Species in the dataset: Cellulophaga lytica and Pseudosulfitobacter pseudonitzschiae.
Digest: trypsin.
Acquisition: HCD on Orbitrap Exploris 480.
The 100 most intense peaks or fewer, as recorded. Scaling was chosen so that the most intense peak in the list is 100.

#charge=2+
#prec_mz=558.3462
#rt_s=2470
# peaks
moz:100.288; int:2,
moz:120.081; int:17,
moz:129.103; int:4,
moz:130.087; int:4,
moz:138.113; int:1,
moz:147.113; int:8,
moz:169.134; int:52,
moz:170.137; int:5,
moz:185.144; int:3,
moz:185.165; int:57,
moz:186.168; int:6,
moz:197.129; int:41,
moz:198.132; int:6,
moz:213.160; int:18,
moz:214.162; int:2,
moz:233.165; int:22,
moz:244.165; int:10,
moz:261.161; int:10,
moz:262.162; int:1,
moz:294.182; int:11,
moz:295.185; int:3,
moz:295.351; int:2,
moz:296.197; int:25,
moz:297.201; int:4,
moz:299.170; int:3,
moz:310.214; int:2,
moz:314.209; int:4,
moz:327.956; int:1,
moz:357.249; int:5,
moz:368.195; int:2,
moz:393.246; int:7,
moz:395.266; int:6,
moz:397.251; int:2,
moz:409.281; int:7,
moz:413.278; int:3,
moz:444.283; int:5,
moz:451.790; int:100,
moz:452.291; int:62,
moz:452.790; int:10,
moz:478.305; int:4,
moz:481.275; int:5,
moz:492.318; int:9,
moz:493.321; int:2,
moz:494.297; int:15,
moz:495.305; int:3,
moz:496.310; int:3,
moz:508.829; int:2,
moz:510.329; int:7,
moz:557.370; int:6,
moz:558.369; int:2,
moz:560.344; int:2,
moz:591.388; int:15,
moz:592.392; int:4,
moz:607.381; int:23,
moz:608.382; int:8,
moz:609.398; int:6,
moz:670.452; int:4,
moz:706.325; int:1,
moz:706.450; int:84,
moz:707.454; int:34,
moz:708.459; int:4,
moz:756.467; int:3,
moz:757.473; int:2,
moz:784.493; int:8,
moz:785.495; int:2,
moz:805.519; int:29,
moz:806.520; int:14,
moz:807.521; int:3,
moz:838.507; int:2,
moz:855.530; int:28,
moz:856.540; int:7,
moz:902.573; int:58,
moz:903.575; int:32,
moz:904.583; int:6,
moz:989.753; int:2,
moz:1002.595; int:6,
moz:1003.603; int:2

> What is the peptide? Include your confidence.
{"LFANLLSLPK": "99%"}

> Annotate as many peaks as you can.
y_8 (855.53), a_2 (233.17), Imm-F (120.08), y_2 (244.17), b_2 (261.16), y_7 (784.49), y_1 (147.11), y_8 iso1 (856.54), y_9 (1002.60), y_4 (444.28), y_3 (357.25), y_1-17 (130.09), y_1-18 (129.10), y_6 (670.45), y_9 iso1 (1003.60), y_7 iso1 (785.50), y_8-17 (838.51), b_2 iso1 (262.16)
Looks chimeric with: VLPVVITVFK (2+, m/z 557.87): b_2 (213.16), y_2 (294.18), b_3 (310.21), y_3 (393.25), b_4 (409.28), y_4 (494.30), y_5 (607.38), y_6 (706.45), y_7 (805.52), y_8 (902.57)